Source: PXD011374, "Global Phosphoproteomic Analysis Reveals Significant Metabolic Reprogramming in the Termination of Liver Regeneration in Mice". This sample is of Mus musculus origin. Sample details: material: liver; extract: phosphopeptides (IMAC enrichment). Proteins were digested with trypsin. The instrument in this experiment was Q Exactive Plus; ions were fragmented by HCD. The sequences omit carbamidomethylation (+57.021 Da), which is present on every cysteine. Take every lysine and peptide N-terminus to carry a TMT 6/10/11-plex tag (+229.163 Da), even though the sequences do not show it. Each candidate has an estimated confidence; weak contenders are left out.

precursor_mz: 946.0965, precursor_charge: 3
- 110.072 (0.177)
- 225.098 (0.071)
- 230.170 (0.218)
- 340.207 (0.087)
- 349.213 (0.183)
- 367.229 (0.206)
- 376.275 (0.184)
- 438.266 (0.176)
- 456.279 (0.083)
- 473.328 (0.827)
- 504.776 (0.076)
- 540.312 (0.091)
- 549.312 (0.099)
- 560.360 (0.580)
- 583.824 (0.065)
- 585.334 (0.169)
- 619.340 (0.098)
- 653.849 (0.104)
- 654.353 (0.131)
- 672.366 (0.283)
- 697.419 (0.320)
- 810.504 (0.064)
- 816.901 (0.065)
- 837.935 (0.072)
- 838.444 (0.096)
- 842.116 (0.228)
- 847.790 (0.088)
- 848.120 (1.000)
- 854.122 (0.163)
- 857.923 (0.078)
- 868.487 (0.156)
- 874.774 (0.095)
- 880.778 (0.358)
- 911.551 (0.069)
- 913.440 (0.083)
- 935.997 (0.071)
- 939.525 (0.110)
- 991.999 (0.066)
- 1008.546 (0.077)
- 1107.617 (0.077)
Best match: HAFSPVAS[+79.9663]VES[+79.9663]AS[+79.9663]GETLHSPK
Probability: 99%
Other contenders: none
Molecular formula: C109[13C]8H187N28[15N]2O45P3 | Error: -0.4 ppm | Bond coverage: 13 of 20 | From protein: Alpha-2-HS-glycoprotein (Ahsg, P29699) | Organism: Mus musculus | Precursor neutral mass: 2835.268 Da | Stretches of unproven order: P5-V6, S8-S13, G14-E15
Labelled peaks:
imm. H: 110.072
internal-HS: 225.098
whole tag: 230.170
y4-H2O++: 340.207
y4++: 349.213
b1: 367.229
y1: 376.275
b2: 438.266
y6++: 456.279
y2: 473.328
b8-H3PO4++: 504.776
y8++: 549.312
y3: 560.360
y9-H3PO4++: 583.824
b3: 585.334
y10-H3PO4++: 619.340
b4-H2O: 654.353
b4: 672.366
y4: 697.419
y5: 810.504
y13-H3PO4++: 816.901
b6: 868.487
y6: 911.551
precursor-H3PO4+++: 913.440
b7: 939.525
b8-H3PO4: 1008.546
b9-H3PO4: 1107.617